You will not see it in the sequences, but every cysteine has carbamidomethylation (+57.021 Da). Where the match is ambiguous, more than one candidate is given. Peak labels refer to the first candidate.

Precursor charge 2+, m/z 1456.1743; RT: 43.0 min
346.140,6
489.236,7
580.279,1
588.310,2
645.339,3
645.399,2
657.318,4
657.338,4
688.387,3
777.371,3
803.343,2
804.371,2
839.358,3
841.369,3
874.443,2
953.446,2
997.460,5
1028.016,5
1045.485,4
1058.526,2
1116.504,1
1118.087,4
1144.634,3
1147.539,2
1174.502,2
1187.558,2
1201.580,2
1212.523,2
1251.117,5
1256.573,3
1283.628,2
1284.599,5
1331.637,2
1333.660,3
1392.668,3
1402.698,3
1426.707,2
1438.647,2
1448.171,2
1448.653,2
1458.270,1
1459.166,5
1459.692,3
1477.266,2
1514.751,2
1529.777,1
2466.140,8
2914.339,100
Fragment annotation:
489.236 → y4
588.310 → y5
645.339 → y6
839.358 → b8-H2O
1058.526 → y10
1331.637 → y12
1402.698 → y13
2466.140 → y23
Plausible peptides:
1. CLATPEGQSTYGMIACIGQEVGVQDAR 90%
Intensity explained: 12% | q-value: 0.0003 | Protein match: Lysozyme inhibitor LprI-like N-terminal domain-containing protein (CCNA_03086, A0A0H3CCB9) | Measured neutral mass: 2910.334 Da | Residues whose order the peaks leave open: C1-T4, P5-I14, C16-I17, G18-V21, Q24-R27

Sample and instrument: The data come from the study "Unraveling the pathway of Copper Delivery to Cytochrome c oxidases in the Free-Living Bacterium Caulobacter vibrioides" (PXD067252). Organism: Caulobacter vibrioides NA1000. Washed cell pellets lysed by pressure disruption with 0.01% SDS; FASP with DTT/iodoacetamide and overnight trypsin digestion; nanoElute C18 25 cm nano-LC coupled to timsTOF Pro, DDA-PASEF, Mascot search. Enzyme used for proteolysis: trypsin. Instrument: timsTOF Pro.